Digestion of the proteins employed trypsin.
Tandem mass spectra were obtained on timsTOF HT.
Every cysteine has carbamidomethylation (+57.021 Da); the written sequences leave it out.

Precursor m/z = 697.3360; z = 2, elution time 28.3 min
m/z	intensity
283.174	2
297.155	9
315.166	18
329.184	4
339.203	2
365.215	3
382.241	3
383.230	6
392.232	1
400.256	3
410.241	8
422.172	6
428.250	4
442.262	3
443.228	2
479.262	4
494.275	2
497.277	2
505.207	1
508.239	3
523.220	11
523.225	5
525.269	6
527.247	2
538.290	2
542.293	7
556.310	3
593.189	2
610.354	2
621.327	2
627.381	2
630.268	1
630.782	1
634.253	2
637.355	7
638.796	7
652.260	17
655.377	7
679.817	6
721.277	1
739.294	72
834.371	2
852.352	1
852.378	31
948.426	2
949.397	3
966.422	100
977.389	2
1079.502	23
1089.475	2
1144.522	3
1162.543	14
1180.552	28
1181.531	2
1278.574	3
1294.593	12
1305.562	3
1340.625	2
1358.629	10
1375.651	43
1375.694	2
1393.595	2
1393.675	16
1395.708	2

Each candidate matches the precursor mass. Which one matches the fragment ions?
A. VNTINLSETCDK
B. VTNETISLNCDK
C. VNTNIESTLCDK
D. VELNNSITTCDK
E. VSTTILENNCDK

The peptide is VNTINLSETCDK (A).

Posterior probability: 99%
Annotation: 966.422 is y8, 739.294 is y6, 852.378 is y7, 1180.552 is y10, 1079.502 is y9, 315.166 is b3, 652.260 is y5, 1162.543 is y10-H2O, 1294.593 is y11, 523.220 is y4, 297.155 is b3-H2O, 410.241 is b4-H2O, 638.796 is y11-H2O(2+), 542.293 is b5, 655.377 is b6, 525.269 is b5-NH3, 422.172 is y3, 428.250 is b4, 329.184 is int NTI, 949.397 is y8-NH3, 400.256 is a4, 443.228 is int NTIN, 627.381 is a6, 634.253 is y5-H2O, 834.371 is y7-H2O, 721.277 is y6-H2O, 505.207 is y4-H2O